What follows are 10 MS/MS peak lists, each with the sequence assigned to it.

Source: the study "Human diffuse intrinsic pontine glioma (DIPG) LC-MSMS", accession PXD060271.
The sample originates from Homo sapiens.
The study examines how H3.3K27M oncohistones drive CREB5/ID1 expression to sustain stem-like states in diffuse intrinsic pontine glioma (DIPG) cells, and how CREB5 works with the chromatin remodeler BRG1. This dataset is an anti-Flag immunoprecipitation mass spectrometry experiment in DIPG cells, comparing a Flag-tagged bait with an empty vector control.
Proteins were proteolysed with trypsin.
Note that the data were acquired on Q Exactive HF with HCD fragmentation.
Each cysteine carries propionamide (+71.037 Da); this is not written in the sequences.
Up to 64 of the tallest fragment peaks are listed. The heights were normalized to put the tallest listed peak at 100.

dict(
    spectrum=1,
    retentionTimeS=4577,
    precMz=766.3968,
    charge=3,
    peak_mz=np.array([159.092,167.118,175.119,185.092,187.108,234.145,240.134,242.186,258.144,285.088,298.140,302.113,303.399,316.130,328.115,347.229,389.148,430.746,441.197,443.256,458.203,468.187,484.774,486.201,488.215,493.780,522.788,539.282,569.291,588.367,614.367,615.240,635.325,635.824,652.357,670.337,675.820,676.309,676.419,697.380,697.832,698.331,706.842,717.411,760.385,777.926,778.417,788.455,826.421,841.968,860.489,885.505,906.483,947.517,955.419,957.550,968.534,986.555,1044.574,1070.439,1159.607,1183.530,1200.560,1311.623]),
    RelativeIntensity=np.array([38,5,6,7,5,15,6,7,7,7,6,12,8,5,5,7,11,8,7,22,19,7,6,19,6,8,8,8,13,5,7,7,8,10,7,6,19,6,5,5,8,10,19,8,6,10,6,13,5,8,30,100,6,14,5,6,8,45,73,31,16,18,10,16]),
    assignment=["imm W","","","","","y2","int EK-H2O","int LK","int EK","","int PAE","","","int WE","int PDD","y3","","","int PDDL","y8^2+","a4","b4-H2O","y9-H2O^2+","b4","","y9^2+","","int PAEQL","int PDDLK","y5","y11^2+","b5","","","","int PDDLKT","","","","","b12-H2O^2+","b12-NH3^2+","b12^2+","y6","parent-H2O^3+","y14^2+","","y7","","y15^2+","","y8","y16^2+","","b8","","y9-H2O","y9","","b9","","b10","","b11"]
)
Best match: (-17.03)-QSTWEKPDDLKTPAEQLLSK - 99%
Molecular formula: C102H161N25O35
Bond coverage: 13 of 19
Stretches of unproven order: Q1-W4, P7-D8, Q16-L17, S19-K20

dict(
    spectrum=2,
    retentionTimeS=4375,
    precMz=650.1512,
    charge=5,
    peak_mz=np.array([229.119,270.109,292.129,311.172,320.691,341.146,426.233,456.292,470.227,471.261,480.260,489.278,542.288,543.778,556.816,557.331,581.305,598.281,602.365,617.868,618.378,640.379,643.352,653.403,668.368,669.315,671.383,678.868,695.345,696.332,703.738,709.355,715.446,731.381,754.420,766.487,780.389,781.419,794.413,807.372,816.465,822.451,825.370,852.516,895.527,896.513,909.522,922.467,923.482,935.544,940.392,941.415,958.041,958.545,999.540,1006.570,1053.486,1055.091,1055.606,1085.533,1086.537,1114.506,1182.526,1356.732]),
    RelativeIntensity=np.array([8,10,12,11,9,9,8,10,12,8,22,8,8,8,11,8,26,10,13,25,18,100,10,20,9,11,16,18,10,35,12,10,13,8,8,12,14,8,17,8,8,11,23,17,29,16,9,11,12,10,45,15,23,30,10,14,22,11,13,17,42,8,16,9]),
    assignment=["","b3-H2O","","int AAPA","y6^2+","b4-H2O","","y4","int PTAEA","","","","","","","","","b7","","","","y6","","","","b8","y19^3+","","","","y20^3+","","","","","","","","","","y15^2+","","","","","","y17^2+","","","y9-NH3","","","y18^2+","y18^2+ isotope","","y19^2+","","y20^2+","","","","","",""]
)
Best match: ESAAPAAAPTAEAPPPSVVTRPEPQALPSPAIR - 90%
Molecular formula: C143H232N40O46
Bond coverage: 9 of 32
Stretches of unproven order: E1-A7, P9-A13, S17-V18, V19-L27, P28-S29, P30-R33

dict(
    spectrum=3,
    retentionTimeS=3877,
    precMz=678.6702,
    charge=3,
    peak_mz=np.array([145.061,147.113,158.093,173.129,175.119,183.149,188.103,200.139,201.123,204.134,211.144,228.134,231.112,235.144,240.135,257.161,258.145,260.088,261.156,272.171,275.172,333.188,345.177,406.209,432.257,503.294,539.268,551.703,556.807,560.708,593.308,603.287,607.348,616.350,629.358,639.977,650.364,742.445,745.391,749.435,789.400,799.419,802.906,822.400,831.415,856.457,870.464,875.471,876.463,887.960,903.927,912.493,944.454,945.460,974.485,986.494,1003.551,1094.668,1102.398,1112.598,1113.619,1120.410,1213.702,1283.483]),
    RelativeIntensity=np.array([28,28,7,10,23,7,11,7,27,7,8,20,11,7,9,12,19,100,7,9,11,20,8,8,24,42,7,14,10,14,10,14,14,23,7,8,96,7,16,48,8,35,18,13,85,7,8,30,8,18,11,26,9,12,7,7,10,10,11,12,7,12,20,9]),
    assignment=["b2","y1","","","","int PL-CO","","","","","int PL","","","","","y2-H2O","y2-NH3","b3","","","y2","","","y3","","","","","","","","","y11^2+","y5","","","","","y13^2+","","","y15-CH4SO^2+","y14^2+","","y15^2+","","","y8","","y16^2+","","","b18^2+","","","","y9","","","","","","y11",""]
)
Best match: SGDLGDM(+15.99)EPLKGTTPLMQK - 99%
Molecular formula: C85H144N22O31S2
Bond coverage: 12 of 18
Stretches of unproven order: S1-G2, M7-E8, P9-L10, G12-T14, P15-L16

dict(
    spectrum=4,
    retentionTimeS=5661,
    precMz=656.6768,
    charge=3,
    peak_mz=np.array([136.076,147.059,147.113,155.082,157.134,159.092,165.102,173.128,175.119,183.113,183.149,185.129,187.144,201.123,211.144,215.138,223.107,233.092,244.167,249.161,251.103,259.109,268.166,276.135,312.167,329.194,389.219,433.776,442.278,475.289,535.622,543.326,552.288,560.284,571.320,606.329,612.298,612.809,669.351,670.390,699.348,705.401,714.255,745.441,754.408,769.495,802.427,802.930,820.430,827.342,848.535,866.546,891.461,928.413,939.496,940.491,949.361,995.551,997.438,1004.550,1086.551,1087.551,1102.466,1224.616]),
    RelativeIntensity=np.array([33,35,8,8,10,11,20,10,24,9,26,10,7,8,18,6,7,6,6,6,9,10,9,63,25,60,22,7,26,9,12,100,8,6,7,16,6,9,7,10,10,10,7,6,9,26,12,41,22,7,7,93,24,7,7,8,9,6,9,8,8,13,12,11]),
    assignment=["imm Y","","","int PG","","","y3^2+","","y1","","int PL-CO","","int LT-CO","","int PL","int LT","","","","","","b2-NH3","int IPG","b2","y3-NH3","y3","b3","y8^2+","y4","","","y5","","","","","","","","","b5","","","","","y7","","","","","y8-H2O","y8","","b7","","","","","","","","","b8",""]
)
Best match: FQIYFDNCPLLTIPGR - 99%
Molecular formula: C92H138N22O24S
Bond coverage: 10 of 15
Stretches of unproven order: F1-Q2, Y4-F5, D6-N7, P14-G15

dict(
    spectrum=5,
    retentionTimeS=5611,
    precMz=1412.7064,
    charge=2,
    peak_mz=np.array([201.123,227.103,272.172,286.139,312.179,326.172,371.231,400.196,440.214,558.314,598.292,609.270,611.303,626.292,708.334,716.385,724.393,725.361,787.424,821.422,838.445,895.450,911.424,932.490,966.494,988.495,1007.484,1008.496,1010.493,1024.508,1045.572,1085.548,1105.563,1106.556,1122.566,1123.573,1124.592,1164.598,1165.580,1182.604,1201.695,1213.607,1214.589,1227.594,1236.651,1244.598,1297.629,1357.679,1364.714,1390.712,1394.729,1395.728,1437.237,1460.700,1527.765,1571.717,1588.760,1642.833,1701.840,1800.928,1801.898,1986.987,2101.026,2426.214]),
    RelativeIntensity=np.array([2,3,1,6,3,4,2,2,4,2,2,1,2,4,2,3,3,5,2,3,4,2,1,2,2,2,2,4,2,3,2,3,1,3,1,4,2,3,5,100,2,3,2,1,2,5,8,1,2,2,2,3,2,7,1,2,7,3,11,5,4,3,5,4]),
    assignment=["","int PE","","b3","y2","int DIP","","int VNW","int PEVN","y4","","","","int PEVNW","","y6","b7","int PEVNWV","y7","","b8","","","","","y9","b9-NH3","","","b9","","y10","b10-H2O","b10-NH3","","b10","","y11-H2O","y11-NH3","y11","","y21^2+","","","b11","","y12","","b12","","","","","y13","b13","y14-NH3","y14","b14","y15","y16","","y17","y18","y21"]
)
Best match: GIDIPEVNWVLQYDPPSNASAFVHR - 99%
Molecular formula: C129H190N34O38
Bond coverage: 16 of 24
Stretches of unproven order: G1-D3, P5-V7, S17-N18, S20-A21, F22-V23, H24-R25

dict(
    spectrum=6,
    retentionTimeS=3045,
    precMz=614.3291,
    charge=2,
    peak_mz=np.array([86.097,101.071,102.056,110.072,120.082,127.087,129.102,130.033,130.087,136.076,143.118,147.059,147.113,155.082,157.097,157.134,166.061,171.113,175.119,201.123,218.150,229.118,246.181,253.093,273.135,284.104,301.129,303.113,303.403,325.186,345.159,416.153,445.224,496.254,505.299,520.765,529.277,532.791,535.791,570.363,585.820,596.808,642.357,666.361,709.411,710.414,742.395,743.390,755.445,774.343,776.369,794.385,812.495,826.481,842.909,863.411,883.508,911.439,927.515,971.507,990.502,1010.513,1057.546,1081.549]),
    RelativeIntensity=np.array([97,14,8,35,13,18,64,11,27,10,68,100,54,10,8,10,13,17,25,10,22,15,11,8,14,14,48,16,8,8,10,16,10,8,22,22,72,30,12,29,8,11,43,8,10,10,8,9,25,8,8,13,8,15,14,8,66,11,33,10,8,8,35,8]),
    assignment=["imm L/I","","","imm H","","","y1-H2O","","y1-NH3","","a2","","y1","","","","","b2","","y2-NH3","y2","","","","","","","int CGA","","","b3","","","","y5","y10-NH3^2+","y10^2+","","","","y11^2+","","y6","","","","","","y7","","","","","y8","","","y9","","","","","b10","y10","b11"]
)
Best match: GLCGAIHSSIAK - 99%
Molecular formula: C52H90N16O16S
Bond coverage: 9 of 11
Stretches of unproven order: S8-I10

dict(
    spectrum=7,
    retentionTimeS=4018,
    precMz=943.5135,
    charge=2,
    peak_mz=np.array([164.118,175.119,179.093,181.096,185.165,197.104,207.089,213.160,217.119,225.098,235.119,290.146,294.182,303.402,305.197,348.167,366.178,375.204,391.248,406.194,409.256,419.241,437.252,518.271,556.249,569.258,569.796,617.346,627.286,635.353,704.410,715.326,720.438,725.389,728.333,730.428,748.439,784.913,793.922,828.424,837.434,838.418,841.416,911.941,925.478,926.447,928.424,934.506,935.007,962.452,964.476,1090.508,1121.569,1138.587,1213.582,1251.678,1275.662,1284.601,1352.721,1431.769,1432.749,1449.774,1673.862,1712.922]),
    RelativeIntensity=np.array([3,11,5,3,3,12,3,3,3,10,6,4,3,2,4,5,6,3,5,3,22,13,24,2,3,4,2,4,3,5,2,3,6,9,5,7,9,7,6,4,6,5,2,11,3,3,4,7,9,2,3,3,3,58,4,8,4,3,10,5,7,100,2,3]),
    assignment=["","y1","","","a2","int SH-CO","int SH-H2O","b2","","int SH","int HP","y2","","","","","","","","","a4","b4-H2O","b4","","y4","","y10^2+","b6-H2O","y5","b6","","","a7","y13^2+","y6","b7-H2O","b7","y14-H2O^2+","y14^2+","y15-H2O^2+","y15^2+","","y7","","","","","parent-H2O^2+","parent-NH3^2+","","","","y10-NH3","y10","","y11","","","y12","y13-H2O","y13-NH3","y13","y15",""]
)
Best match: VISHPTLPISITAHEDR - 99%
Molecular formula: C83H136N24O26
Bond coverage: 12 of 16
Stretches of unproven order: V1-I2, P8-S10, H14-E15

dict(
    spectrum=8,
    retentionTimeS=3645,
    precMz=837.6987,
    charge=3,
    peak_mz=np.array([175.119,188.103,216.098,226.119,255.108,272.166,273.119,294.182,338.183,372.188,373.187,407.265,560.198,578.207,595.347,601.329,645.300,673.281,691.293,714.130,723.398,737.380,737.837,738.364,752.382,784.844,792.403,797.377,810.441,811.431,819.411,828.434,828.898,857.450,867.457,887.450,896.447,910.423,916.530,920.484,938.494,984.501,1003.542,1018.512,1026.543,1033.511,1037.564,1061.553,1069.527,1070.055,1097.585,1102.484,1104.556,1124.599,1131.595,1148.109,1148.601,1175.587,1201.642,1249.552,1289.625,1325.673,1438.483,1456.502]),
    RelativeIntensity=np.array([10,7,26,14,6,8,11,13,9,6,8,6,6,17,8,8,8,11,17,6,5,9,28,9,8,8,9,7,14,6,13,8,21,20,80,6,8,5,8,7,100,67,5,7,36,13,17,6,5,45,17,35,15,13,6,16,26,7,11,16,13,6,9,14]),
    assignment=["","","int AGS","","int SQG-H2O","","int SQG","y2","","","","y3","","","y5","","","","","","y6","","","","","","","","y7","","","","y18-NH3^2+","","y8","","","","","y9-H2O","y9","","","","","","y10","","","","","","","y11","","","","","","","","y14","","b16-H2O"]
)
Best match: YSQGDDDGSSSSGGSSVAGSQSTLFK - 90%
Molecular formula: C101H155N29O46
Bond coverage: 10 of 25
Stretches of unproven order: Y1-S12, G13-S15, S22-T23, F25-K26

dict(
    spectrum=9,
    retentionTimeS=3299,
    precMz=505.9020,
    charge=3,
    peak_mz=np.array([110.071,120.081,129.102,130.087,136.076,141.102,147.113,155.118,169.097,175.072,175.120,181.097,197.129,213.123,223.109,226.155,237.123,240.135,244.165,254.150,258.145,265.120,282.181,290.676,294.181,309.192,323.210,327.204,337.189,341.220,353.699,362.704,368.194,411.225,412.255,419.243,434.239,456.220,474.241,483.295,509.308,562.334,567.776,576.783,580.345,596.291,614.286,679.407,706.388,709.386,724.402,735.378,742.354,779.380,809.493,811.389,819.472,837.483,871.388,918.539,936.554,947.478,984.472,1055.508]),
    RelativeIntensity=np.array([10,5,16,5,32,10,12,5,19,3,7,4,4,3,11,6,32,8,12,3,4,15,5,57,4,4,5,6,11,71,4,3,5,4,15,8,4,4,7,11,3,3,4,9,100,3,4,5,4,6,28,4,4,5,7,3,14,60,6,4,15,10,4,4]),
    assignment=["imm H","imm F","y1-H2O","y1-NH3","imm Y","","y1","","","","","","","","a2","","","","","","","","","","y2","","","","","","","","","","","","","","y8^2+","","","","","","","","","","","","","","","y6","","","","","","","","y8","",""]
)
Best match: YSSSGSPANSFHFK - 90%
Molecular formula: C68H94N18O22
Bond coverage: 4 of 13
Stretches of unproven order: Y1-S6, P7-A8, N9-H12

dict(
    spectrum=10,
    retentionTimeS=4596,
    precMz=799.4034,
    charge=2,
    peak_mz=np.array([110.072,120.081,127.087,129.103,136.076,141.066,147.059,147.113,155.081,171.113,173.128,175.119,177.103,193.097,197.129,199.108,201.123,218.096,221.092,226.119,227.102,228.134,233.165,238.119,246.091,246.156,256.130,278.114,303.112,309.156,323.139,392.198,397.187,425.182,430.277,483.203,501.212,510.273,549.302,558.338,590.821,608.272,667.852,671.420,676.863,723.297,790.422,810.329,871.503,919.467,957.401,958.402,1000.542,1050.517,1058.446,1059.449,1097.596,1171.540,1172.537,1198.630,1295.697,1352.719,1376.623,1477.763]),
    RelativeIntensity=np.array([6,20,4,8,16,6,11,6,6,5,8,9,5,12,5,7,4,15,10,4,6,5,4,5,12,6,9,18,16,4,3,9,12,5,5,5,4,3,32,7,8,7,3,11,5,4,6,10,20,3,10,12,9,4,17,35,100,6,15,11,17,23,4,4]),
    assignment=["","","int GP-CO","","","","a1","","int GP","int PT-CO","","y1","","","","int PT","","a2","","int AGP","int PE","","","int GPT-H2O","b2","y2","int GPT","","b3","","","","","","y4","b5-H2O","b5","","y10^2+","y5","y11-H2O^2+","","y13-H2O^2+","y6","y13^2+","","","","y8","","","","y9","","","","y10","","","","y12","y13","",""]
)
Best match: CAGPTPEAELQALAR - 99%
Molecular formula: C67H112N20O23S
Bond coverage: 10 of 14
Stretches of unproven order: C1-A2, P4-T5, A8-E9, A12-L13